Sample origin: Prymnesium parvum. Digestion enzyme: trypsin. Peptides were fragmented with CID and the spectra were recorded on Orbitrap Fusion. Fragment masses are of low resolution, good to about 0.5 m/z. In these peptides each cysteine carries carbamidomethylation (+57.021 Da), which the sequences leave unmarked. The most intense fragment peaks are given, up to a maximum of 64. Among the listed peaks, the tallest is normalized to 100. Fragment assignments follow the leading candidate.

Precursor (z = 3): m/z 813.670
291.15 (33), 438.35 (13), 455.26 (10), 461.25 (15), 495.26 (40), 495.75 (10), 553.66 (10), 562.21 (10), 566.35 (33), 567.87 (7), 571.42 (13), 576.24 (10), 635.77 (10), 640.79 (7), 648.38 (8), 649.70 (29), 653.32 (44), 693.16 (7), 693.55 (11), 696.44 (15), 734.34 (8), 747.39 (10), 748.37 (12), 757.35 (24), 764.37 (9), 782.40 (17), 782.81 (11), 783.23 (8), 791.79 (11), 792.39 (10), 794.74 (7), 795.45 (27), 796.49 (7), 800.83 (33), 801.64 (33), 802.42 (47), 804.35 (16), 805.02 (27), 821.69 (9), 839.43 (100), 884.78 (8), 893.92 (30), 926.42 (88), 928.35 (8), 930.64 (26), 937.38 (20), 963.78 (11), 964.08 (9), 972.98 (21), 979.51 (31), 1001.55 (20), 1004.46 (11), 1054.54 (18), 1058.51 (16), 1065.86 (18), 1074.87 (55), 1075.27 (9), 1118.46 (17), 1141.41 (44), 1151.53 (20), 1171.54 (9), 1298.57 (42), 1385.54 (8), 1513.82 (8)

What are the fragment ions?
y3 (291.15), y4 (438.35), y6 (566.35), y7 (653.32), y8 (782.40), y9 (839.43), y10 (926.42), y11 (1054.54), y12 (1141.41), y12(2+) (571.42), b8 (802.42), b10 (1004.46), b11 (1151.53), b11(2+) (576.24), b12 (1298.57), b12(2+) (649.70), b13 (1385.54), b13(2+) (693.55), b14(2+) (757.35), b15(2+) (800.83), b17(2+) (893.92), b18(2+) (937.38), b20(2+) (1001.55), b21(2+) (1074.87), b22(2+) (1118.46), y8-H2O (764.37), b12-H2O(2+) (640.79), b14-H2O(2+) (748.37), y5 or b5 (495.26), b19-H2O(2+) or y19-H2O(2+) (964.08), y19(2+) or b19(2+) (972.98)

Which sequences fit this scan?
- DGANHYSGSDFFSQSGESAGFSGK	high